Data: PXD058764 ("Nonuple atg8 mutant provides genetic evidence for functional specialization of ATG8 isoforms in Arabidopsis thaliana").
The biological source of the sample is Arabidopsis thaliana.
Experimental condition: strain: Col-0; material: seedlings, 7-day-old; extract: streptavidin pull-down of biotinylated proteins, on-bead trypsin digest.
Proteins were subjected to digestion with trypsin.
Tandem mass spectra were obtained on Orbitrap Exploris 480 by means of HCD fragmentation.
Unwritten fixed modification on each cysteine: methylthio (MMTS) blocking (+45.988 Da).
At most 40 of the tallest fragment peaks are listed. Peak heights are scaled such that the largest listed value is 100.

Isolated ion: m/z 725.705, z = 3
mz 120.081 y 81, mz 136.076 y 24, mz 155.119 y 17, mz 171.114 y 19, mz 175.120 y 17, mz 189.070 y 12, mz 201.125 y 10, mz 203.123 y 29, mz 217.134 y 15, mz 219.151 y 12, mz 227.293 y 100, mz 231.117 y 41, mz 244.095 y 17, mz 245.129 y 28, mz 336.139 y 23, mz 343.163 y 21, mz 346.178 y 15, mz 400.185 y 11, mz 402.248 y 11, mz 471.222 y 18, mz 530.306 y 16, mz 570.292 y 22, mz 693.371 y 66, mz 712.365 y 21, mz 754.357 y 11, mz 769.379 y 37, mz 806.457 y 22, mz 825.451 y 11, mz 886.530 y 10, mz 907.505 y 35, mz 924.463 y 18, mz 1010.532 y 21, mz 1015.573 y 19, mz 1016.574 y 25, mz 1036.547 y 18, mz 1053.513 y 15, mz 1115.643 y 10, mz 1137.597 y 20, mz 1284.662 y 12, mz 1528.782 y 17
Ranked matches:
- VMAPFTPFFTETLYQNLR - 99%
Share of listed intensity explained: 49%
Bonds covered: 11 of 17
Identified fragments:
* 120.08 = imm. F
* 693.37 = y5+
* 231.12 = b2+
* 907.51 = y7+
* 203.12 = a2+
* 245.13 = PF internal
* 136.08 = imm. Y
* 806.46 = y6+
* 1137.60 = y9+
* 1036.55 = y8+
* 1528.78 = y12+
* 175.12 = y1+
* 530.31 = y4+
* 217.13 = PF-CO internal
* 346.18 = PFT internal
* 1284.66 = y10+
* 402.25 = y3+